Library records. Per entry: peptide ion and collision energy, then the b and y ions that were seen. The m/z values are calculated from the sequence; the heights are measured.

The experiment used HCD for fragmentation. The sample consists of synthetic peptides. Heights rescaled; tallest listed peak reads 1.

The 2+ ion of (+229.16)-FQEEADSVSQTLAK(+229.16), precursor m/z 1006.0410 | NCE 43
(376.276 1.000) (y1)
(377.239 0.950) (b1)
(447.313 0.700) (y2)
(505.297 0.750) (b2)
(560.397 0.330) (y3)
(634.340 0.650) (b3)
(661.445 0.260) (y4)
(763.382 0.630) (b4)
(789.503 0.070) (y5)
(834.419 0.270) (b5)
(876.535 0.240) (y6)
(949.446 0.930) (b6)
(975.604 0.040) (y7)
(1036.479 0.400) (b7)
(1062.636 0.120) (y8)
(1135.547 0.120) (b8)
(1177.663 0.030) (y9)
(1222.579 0.110) (b9)
(1248.700 0.040) (y10)
(1350.637 0.050) (b10)
(1377.742 0.020) (y11)
(1451.685 0.030) (b11)

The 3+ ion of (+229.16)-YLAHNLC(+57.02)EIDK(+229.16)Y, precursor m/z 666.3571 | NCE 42
(357.710 0.250) (b4(2+))
(393.234 0.160) (b1)
(414.732 0.330) (b5(2+))
(471.274 0.060) (b6(2+))
(506.318 0.370) (b2)
(539.339 0.250) (y2)
(577.355 1.000) (b3)
(654.366 0.140) (y3)
(714.414 0.100) (b4)
(767.450 0.100) (y4)
(828.457 0.040) (b5)
(896.493 0.070) (y5)
(941.541 0.010) (b6)
(1056.523 0.070) (y6)
(1169.607 0.020) (y7)
(1283.650 0.010) (y8)

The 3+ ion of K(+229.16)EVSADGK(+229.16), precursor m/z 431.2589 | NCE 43
(376.276 0.200) (y1)
(433.297 0.610) (y2)
(487.308 1.000) (b2)
(548.324 0.320) (y3)
(586.376 0.100) (b3)
(619.361 0.060) (y4)
(673.408 0.030) (b4)
(706.393 0.050) (y5)

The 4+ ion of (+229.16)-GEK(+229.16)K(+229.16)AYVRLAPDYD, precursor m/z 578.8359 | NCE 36
(134.045 0.220) (y1)
(297.108 0.160) (y2)
(377.588 0.030) (b4(3+))
(387.250 0.020) (b3(2+))
(401.267 0.030) (b5(3+))
(416.234 0.070) (b2)
(455.622 0.040) (b6(3+))
(488.645 0.020) (b7(3+))
(509.188 0.080) (y4)
(540.678 0.080) (b8(3+))
(580.225 0.020) (y5)
(602.052 0.070) (b10(3+))
(633.036 0.030) (y12(3+))
(672.745 1.000) (b12(3+))
(676.051 0.020) (y13(3+))
(727.100 0.090) (b13(3+))

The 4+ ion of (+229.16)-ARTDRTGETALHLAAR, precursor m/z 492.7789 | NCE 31
(175.119 0.219) (y1)
(229.158 0.016) (b2(2+))
(246.156 0.047) (y2)
(284.172 0.609) (y5(2+))
(317.193 0.516) (y3)
(337.195 0.188) (b4(2+))
(340.714 0.078) (y6(2+))
(372.870 0.062) (b8(3+))
(406.553 0.047) (b9(3+))
(415.246 0.047) (b5(2+))
(426.756 0.031) (y8(2+))
(430.277 0.953) (y4)
(432.577 0.125) (y12(3+))
(467.926 0.391) (b11(3+))
(513.613 0.562) (b12(3+))
(551.307 0.078) (b13(3+))
(558.802 0.078) (b8(2+))
(567.336 0.391) (y5)
(570.312 0.016) (y11(2+))
(574.986 0.078) (b14(3+))
(609.325 0.047) (b9(2+))
(644.844 0.438) (b10(2+))
(648.363 0.094) (y12(2+))
(673.383 0.047) (b4)
(680.420 0.047) (y6)
(701.386 1.000) (b11(2+))
(756.400 0.031) (y14(2+))
(769.915 0.094) (b12(2+))
(852.505 0.016) (y8)

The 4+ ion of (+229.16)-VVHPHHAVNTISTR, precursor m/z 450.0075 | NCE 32
(175.119 0.190) (y1)
(276.167 0.070) (y2)
(283.187 0.050) (b3(2+))
(312.850 0.070) (b6(3+))
(329.239 0.060) (b1)
(336.529 0.120) (b7(3+))
(363.199 1.000) (y3)
(369.552 0.070) (b8(3+))
(400.242 0.160) (b5(2+))
(407.567 0.130) (b9(3+))
(428.307 0.230) (b2)
(441.249 0.040) (b10(3+))
(468.772 0.470) (b6(2+))
(476.283 0.330) (y4)
(504.290 0.610) (b7(2+))
(553.825 0.240) (b8(2+))
(565.366 0.310) (b3)
(577.330 0.190) (y5)
(610.846 0.290) (b9(2+))
(661.370 0.050) (b10(2+))
(691.373 0.220) (y6)
(799.478 0.100) (b5)

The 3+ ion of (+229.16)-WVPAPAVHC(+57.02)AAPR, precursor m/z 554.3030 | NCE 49
(175.119 0.290) (y1)
(272.172 0.130) (y2)
(343.209 0.080) (y3)
(356.171 0.070) (y6(2+))
(414.246 0.210) (y4)
(416.250 0.910) (b1)
(515.318 1.000) (b2)
(574.277 0.320) (y5)
(612.371 0.070) (b3)
(683.408 0.340) (b4)
(711.336 0.150) (y6)
(810.404 0.050) (y7)
(851.498 0.040) (b6)
(881.441 0.040) (y8)
(950.566 0.050) (b7)
(978.494 0.030) (y9)